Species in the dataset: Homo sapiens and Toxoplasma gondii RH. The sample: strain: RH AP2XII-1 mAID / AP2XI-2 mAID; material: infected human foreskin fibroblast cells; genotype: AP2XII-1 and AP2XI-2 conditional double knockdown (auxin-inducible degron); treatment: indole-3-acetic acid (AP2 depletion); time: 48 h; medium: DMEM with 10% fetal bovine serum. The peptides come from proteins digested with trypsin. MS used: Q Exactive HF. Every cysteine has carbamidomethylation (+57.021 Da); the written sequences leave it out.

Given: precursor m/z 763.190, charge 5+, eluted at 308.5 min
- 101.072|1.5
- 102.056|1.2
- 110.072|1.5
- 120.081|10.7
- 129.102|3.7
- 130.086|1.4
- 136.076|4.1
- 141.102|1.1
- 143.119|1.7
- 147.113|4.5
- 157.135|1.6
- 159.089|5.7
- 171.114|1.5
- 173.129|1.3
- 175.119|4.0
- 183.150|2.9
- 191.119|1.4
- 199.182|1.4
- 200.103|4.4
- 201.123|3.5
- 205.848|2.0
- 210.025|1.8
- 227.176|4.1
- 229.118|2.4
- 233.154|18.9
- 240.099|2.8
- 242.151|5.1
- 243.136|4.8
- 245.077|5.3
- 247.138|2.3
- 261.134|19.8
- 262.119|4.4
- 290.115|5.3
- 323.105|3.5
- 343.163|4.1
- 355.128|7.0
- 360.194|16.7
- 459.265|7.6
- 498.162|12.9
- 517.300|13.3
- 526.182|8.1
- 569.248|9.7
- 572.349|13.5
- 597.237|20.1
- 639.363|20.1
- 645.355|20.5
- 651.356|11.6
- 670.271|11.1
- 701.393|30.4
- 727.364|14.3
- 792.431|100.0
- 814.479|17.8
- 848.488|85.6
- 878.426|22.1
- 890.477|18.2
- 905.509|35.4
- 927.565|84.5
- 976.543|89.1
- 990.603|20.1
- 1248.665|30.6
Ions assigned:
147.113  y1 +K
517.300  y5
645.355  y6 +Q
792.431  y7 +F
905.509  y8 +L
976.543  y9 +A
360.194  b3 +M(ox)LV
459.265  b4 +V
572.349  b5 +L
129.102  y1-18
130.086  y1-17
242.151  internal-AGI
101.072  immonium Q
102.056  immonium E
120.081  immonium F
Best hit: M(ox)LVVLLQANRDPDAGIDEAQVEQDAQALFQAGELK
Conf.: high
Mods: oxidation on M1; Calculated monoisotopic mass: 3810.9098 Da; Explained intensity: 37%; Bonds covered: 9 of 34; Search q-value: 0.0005; From protein: Annexin A5 (ANXA5, P08758); Protein positions: 152-186; Organism: Homo sapiens; Neutral mass: 3810.914 Da